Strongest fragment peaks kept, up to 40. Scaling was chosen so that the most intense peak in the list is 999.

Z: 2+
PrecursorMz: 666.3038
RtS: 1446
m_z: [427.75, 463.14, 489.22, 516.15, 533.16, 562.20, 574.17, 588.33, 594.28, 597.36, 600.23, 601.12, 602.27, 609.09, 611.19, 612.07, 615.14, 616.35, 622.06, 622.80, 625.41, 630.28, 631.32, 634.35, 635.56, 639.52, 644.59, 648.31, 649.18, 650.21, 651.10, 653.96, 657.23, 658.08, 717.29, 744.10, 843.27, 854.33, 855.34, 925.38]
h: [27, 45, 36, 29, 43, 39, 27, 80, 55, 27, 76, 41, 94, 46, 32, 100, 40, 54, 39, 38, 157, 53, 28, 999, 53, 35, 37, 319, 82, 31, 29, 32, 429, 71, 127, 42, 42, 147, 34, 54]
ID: GSM(+15.99)DAHEVNSLR 99%
Elemental formula: C52H86N18O21S; Theoretical neutral mass: 1330.5936 Da; Precursor error: -0.4 ppm; Bond coverage: 5 of 11; Protein: Probable protease SohB (sohB, P0AG14); Residues: 110-121; Species: Escherichia coli
Annotation:
489.22	y4
588.33	y5
615.14	b6
657.23	prec-H2O++
717.29	y6
744.10	b7
843.27	b8
854.33	y7
855.34	y7 isotope
925.38	y8

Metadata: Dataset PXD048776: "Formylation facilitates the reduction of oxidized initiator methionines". The sample comes from Escherichia coli. Sample conditions: method: C18 nanoLC, Orbitrap Fusion Lumos, positive mode, DDA CID. Protease used: trypsin. Fragmentation was done with CID. Fragment tolerance: 0.5 m/z.